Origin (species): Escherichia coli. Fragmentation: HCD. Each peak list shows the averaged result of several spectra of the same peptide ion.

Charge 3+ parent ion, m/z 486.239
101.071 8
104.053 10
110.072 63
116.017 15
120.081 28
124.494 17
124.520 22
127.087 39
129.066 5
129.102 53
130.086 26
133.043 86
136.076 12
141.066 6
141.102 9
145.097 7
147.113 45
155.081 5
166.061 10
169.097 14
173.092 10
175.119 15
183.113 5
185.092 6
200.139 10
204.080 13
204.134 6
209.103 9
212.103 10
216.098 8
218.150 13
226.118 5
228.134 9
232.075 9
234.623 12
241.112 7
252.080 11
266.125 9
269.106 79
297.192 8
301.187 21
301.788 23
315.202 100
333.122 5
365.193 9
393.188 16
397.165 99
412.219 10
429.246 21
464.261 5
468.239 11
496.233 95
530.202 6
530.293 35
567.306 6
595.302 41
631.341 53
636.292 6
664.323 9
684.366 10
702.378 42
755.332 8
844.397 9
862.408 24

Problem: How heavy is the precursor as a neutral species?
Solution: Evaluating 3 × (m/z − 1.00728) gives 1455.695 Da.

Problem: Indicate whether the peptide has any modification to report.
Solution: Yes, it is modified: carbamidomethylation on C6.

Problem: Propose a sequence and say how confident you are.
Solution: MHQVVC[Carbamidomethyl]ATTNPAK
Conf.: 0.99
Also possible: none found

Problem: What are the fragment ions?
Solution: imm(Q) = 101.07, imm(M) = 104.05, imm(H) = 110.07, y1-H2O = 129.10, y1-NH3 = 130.09, imm(C(cam)) = 133.04, int PA-CO = 141.10, int AT-CO = 145.10, y1 = 147.11, int AT-H2O = 155.08, int PA = 169.10, int AT = 173.09, y2-H2O = 200.14, int C[Carbamidomethyl]A-CO = 204.08, int NP = 212.10, int TN = 216.10, y2 = 218.15, int QV = 228.13, int C[Carbamidomethyl]A = 232.08, a2 = 241.11, int HQ = 266.13, b2 = 269.11, y3-H2O = 297.19, y3 = 315.20, int C[Carbamidomethyl]AT = 333.12, int HQV = 365.19, b3 = 397.17, y4-NH3 = 412.22, y4 = 429.25, int HQVV = 464.26, a4 = 468.24, b4 = 496.23, y5 = 530.29, a5 = 567.31, b5 = 595.30, y6 = 631.34, y7-H2O = 684.37, y7 = 702.38, b6 = 755.33, y8-H2O = 844.40, y8 = 862.41

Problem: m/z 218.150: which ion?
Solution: The ion y2 gives the peak at m/z 218.150; it corresponds to the last 2 residues (AK), charge 1+.

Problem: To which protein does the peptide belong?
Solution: Inosine/xanthosine triphosphatase (yjjX, P39411), residues 1 to 13.

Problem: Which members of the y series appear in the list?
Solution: y1, y2, y3, y4, y5, y6, y7 and y8.

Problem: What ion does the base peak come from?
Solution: m/z 315.202 is due to y3, that is, the last 3 residues (PAK), charge 1+.